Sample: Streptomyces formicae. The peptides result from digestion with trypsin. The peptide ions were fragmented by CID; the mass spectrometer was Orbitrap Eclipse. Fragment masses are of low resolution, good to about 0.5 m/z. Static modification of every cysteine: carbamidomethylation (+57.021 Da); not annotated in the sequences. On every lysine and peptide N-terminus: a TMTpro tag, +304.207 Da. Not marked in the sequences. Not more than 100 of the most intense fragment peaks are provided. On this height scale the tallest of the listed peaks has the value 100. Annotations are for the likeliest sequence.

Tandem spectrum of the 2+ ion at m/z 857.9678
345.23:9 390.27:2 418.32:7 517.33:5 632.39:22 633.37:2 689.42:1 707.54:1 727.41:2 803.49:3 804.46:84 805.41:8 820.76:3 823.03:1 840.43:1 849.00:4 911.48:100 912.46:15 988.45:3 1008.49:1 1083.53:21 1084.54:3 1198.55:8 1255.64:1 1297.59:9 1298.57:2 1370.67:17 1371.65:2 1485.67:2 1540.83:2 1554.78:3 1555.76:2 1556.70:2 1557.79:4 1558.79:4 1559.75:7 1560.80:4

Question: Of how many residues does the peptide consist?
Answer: Its length is 14 residues.

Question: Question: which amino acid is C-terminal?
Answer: R = arginine.

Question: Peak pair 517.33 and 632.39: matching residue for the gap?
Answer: Gap: 115.06 | Match: aspartate (D) | Residue mass: 115.03

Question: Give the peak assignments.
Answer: y3 (345.23) | y7 (727.41) | y9 (911.48) | y11 (1083.53) | y12 (1198.55) | y13 (1297.59) | b1 (418.32) | b2 (517.33) | b3 (632.39) | b4 (689.42) | b5 (804.46) | b7 (988.45) | b10 (1255.64) | b11 (1370.67) | b13 (1540.83) | y10-H2O (1008.49) | a1 (390.27) | precursor-H2O^2+ (849.00) | b3 M+1 (633.37) | b5 M+1 (805.41) | y9 M+1 (912.46) | y11 M+1 (1084.54) | y13 M+1 (1298.57) | b11 M+1 (1371.65)

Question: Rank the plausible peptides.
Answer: LVDGDPSPAVDGLR, firm, 99%

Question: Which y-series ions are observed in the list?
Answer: y3, y7, y9, y11, y12 and y13.

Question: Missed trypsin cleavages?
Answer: It has none.

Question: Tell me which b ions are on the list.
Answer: b1, b2, b3, b4, b5, b7, b10, b11 and b13.